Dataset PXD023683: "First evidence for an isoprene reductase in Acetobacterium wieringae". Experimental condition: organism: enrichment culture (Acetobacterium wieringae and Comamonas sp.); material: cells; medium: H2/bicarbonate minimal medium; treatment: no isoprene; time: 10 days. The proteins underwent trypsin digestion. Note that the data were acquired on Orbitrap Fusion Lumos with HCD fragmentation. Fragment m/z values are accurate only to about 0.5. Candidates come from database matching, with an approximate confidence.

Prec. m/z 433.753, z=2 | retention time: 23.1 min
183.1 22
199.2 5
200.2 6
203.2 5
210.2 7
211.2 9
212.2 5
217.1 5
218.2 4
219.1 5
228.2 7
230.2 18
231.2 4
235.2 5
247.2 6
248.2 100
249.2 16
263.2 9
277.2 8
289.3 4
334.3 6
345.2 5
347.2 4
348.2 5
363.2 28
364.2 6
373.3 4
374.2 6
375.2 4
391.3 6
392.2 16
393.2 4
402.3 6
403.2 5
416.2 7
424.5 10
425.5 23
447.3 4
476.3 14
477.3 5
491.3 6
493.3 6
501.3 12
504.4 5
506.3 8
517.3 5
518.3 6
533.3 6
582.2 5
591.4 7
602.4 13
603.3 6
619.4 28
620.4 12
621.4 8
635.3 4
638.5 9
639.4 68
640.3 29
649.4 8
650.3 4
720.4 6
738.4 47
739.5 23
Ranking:
1) KVYIDTK (0.99)
Modifications: none | Monoisotopic mass: 865.4909 Da | Intensity explained: 61% | Order not fixed by the main ion series: T6-K7
Annotation:
248.2  y2
363.2  y3
476.3  y4
639.4  y5
738.4  y6
228.2  b2
391.3  b3
504.4  b4
619.4  b5
230.2  y2-H2O
345.2  y3-H2O
210.2  b2-H2O
211.2  b2-NH3
373.3  b3-H2O
374.2  b3-NH3
602.4  b5-NH3
200.2  a2
591.4  a5
364.2  y3 13C
477.3  y4 13C
603.3  b5-NH3 13C
620.4  b5 13C
640.3  y5 13C
739.5  y6 13C